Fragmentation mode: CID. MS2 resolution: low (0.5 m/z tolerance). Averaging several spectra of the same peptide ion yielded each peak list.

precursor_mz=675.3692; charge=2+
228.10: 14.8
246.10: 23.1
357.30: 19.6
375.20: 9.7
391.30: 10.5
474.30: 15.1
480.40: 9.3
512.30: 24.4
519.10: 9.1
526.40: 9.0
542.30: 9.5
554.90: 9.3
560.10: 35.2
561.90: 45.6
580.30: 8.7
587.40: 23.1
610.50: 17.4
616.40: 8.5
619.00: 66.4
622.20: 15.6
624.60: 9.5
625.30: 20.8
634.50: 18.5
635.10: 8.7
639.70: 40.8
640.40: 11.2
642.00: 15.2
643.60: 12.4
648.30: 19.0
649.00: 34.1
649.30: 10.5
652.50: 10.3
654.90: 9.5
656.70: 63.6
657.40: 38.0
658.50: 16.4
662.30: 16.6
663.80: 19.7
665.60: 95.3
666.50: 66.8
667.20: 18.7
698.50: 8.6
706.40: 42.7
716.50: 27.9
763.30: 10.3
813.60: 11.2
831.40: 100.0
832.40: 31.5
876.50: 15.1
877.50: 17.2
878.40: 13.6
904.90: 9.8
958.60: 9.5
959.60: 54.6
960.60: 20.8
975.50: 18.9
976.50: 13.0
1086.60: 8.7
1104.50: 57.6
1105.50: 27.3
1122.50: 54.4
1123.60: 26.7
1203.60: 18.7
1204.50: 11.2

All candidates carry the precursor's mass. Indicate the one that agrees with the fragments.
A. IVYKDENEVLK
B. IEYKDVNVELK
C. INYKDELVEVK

INYKDELVEVK, listed as C. Match counts for b and y ions: 2 for A, 3 for B and 20 for C.

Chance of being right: 99%
Labelled peaks:
- 228.10: b2
- 246.10: y2
- 375.20: y3
- 391.30: b3
- 474.30: y4
- 480.40: y8^2
- 519.10: b4
- 561.90: y9^2
- 587.40: y5
- 616.40: b5-H2O
- 619.00: y10^2
- 716.50: y6
- 763.30: b6
- 831.40: y7
- 832.40: y7 M+1
- 876.50: b7
- 959.60: y8
- 960.60: y8 M+1
- 975.50: b8
- 976.50: b8 M+1
- 1086.60: b9-H2O
- 1104.50: b9
- 1105.50: b9 M+1
- 1122.50: y9
- 1123.60: y9 M+1
- 1203.60: b10
- 1204.50: b10 M+1